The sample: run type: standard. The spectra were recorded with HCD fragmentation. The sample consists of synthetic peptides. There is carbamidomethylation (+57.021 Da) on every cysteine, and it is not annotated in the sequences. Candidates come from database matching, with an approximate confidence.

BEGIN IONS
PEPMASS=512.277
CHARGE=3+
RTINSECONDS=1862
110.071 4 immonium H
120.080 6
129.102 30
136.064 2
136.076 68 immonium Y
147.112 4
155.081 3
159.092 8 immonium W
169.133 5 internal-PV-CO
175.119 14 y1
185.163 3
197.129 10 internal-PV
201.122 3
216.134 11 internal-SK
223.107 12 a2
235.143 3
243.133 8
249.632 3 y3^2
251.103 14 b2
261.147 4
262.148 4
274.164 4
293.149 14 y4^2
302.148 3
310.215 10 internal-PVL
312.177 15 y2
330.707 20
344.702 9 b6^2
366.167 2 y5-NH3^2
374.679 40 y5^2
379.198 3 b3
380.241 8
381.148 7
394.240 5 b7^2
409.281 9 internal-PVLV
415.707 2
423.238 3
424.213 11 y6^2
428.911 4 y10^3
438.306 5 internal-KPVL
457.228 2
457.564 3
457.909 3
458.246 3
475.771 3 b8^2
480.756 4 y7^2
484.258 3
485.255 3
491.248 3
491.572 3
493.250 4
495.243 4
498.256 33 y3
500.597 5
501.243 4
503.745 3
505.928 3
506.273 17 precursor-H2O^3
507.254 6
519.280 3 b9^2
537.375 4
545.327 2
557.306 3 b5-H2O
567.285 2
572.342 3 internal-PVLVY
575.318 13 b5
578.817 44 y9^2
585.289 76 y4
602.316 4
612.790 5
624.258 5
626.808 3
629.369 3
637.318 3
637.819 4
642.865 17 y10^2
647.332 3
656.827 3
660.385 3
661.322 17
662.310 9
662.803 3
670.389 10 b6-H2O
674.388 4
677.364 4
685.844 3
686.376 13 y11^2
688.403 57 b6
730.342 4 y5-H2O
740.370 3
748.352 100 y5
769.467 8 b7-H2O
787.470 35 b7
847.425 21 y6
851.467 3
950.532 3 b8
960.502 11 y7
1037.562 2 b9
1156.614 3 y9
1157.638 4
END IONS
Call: YSKPVLVYSWHR
Est. probability: 0.99
Modified residues: none